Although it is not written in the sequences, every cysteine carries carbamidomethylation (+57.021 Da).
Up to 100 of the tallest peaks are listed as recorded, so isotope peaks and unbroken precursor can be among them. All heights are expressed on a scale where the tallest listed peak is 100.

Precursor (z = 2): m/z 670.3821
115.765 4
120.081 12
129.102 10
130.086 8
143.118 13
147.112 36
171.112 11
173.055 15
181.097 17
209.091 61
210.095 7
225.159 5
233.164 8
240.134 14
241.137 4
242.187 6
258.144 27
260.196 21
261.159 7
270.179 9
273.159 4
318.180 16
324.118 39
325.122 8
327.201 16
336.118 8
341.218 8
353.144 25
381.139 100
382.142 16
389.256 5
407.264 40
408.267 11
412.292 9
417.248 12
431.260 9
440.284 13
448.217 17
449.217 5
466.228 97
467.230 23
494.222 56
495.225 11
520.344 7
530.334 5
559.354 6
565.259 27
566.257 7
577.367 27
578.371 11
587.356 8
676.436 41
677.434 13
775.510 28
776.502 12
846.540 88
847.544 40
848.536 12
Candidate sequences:
#1 (-17.03)-QPDGIAVVGIFLK - high
Precursor error: -3.8 ppm; Matched intensity: 86%; Cleavages seen: 11 of 12; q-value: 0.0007; From protein: Carbonic anhydrase 3 (Ca3, P16015); Protein positions: 136-148; Species: Mus musculus
Peak annotations: y1 at 147.112, y2 at 260.196, y3 at 407.264, y4 at 520.344, y5 at 577.367, y6 at 676.436, y7 at 775.510, y8 at 846.540, b2 at 209.091, b3 at 324.118, b4 at 381.139, b5 at 494.222, b6 at 565.259, y1-H2O at 129.102, y1-NH3 at 130.086, y2-H2O at 242.187, y3-H2O at 389.256, a2 at 181.097, a4 at 353.144, a5 at 466.228, GI-CO internal at 143.118, GI internal at 171.112, DG internal at 173.055, IF-CO internal at 233.164, IF internal at 261.159, AVV internal at 270.179, GIF internal at 318.180, AVVG internal at 327.201, GIAV internal at 341.218, VGIF internal at 417.248, GIFL internal at 431.260, F immonium at 120.081, b2 iso1 at 210.095, b3 iso1 at 325.122, b4 iso1 at 382.142, y3 iso1 at 408.267, a5 iso1 at 467.230, b5 iso1 at 495.225, y5 iso1 at 578.371, y6 iso1 at 677.434, y8 iso1 at 847.544

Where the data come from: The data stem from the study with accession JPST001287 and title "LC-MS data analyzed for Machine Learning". The sample under study is from Mus musculus. Conditions of this sample: strain: C57BL/6; material: liver; health: healthy adult male; extract: tryptic and Lys-C peptides. The proteins underwent trypsin digestion. What were the spectra measured on? Q Exactive.